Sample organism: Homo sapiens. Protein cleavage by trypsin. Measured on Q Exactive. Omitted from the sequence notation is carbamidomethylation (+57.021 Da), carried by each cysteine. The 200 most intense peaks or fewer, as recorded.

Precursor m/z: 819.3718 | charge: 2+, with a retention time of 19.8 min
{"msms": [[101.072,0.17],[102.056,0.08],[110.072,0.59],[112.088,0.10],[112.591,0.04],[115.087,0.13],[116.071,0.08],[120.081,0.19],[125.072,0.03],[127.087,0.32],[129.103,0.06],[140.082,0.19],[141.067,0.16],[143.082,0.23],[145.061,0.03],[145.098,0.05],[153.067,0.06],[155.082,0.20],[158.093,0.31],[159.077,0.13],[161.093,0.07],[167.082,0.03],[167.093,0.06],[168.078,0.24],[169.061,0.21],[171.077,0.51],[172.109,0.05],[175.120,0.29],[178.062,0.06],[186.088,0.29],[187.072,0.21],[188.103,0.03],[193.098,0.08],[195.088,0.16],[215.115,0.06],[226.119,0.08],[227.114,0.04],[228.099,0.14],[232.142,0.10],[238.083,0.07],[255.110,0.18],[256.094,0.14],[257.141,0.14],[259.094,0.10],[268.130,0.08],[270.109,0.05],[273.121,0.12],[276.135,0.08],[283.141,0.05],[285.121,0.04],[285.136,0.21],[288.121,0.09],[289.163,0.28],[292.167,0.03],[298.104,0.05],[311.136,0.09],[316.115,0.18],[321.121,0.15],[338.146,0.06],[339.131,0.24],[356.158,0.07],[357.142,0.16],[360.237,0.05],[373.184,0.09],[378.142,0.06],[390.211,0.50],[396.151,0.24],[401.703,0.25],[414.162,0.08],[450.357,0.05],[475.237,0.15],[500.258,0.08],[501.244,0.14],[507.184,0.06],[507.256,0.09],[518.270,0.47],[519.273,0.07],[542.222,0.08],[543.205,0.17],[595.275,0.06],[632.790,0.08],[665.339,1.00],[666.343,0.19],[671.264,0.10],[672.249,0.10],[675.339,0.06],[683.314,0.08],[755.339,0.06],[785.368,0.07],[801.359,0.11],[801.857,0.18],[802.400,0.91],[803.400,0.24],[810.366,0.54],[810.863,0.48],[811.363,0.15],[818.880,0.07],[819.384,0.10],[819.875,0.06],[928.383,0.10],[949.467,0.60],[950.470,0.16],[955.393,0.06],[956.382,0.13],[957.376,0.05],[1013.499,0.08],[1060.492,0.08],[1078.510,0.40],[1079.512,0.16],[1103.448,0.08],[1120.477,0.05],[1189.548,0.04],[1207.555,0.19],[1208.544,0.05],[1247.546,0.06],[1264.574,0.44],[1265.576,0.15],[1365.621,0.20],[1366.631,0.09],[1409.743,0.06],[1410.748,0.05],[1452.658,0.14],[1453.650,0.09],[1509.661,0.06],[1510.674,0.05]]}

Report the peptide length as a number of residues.
Its length is 15 residues.

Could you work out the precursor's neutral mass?
1636.729 Da, from (m/z − 1.00728) × 2.

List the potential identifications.
QGSTGEEFHFQTGGR (almost certain, 99%)

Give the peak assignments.
175.120: y1 +R | 232.142: y2 +G | 289.163: y3 +G | 390.211: y4 +T | 518.270: y5 +Q | 665.339: y6 +F | 802.400: y7 +H | 401.703: y7++ | 949.467: y8 +F | 475.237: y8++ | 1078.510: y9 +E | 1207.555: y10 +E | 1264.574: y11 +G | 632.790: y11++ | 1365.621: y12 +T | 683.314: y12++ | 1452.658: y13 +S | 755.339: y14++ +G | 186.088: b2 +QG | 273.121: b3 +S | 1120.477: b10 | 215.115: y2-NH3 | 373.184: y4-NH3 | 500.258: y5-H2O | 501.244: y5-NH3 | 785.368: y7-NH3 | 1060.492: y9-H2O | 1189.548: y10-H2O | 595.275: y10-H2O++ | 1247.546: y11-NH3 | 168.078: b2-H2O | 169.061: b2-NH3 | 255.110: b3-H2O | 256.094: b3-NH3 | 356.158: b4-H2O | 357.142: b4-NH3 | 414.162: b5-NH3 | 542.222: b6-H2O | 543.205: b6-NH3 | 671.264: b7-H2O | 672.249: b7-NH3 | 955.393: b9-H2O | 956.382: b9-NH3 | 1103.448: b10-NH3 | 101.072: a1 | 158.093: a2 | 810.366: precursor-H2O++ | 141.067: internal-TG-H2O | 145.061: internal-GS | 159.077: internal-TG | 187.072: internal-GE | 257.141: internal-FH-CO | 259.094: internal-EE | 270.109: internal-TGE-H2O | 276.135: internal-FQ | 285.136: internal-FH | 288.121: internal-TGE | 298.104: internal-GEE-H2O | 316.115: internal-GEE | 102.056: immonium E | 110.072: immonium H | 112.088: immonium R-NH3 | 120.081: immonium F | 519.273: y5 isotope | 666.343: y6 isotope | 803.400: y7 isotope | 810.863: precursor-H2O++ isotope | 811.363: precursor-H2O++ 2nd isotope | 950.470: y8 isotope | 1079.512: y9 isotope | 1265.576: y11 isotope | 1366.631: y12 isotope | 1453.650: y13 isotope

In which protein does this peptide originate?
Fibroblast growth factor-binding protein 2 (FGFBP2, Q9BYJ0), residues 26 to 40.

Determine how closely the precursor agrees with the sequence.
Calculation gives m/z 819.3688, hence an error of +3.7 ppm.

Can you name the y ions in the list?
y1, y2, y3, y4, y5, y6, y7, y8, y9, y10, y11, y12, y13 and y14.

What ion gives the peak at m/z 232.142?
Peak at m/z 232.142, assigned y2: the last 2 residues (GR), charge 1+.